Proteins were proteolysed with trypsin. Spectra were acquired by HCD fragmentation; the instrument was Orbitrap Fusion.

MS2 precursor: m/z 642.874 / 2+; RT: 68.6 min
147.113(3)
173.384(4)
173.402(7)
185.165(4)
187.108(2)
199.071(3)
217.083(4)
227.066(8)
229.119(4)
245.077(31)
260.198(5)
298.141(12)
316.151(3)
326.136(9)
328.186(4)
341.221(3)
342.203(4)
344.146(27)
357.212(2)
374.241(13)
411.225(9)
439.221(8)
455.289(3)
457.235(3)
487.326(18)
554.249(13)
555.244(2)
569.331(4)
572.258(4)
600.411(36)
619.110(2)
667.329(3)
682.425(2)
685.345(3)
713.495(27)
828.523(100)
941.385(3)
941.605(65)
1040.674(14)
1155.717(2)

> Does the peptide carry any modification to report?
Modifications to report: none.

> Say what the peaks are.
| m/z | ion |
|---|---|
| 147.113 | y1+ +K |
| 260.198 | y2+ +L |
| 374.241 | y3+ +N |
| 487.326 | y4+ +L |
| 600.411 | y5+ +I |
| 713.495 | y6+ +I |
| 828.523 | y7+ +D |
| 941.605 | y8+ +I |
| 1040.674 | y9+ +V |
| 245.077 | b2+ +ED |
| 344.146 | b3+ +V |
| 457.235 | b4+ +I |
| 572.258 | b5+ +D |
| 685.345 | b6+ +I |
| 357.212 | y3-NH3+ |
| 227.066 | b2-H2O+ |
| 326.136 | b3-H2O+ |
| 439.221 | b4-H2O+ |
| 554.249 | b5-H2O+ |
| 667.329 | b6-H2O+ |
| 217.083 | a2+ |
| 316.151 | a3+ |
| 229.119 | internal ID |
| 328.186 | internal DVI |
| 341.221 | internal ILN |
| 342.203 | internal IDI |
| 455.289 | internal IDII |

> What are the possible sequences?
EDVIDIILNLK (confident, 99%)

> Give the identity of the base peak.
m/z 828.523 represents y7+, namely the last 7 residues (DIILNLK), charge 1+.

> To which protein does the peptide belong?
DNA-directed RNA polymerase subunit alpha (rpoA, A0A0D8FWV2), residues 72 to 82.